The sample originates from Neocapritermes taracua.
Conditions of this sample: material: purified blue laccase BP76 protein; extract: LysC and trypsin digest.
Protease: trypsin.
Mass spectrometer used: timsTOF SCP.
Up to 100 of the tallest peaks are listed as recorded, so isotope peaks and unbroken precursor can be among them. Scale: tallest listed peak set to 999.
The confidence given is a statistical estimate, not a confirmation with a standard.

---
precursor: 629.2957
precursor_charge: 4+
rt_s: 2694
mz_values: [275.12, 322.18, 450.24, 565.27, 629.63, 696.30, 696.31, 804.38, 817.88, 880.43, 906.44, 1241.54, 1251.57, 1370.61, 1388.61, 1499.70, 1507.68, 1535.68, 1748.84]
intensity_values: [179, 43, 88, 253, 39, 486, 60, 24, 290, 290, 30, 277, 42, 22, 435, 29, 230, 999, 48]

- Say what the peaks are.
  322.18 y(2) +FR
450.24 y(3) +Q
565.27 y(4) +D
696.31 y(5) +M
880.43 y(7) +IA
275.12 b(2) +HH
906.44 b(7)
1241.54 b(10) +GYD
1388.61 b(11) +F
1535.68 b(12) +F
817.88 b(13)²⁺ +V
1370.61 b(11)-H2O
1507.68 a(12)

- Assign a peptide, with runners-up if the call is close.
  HHPFHLHGYDFFVIAMDQFR
Assignment confidence: very strong

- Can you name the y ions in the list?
  y2, y3, y4, y5 and y7.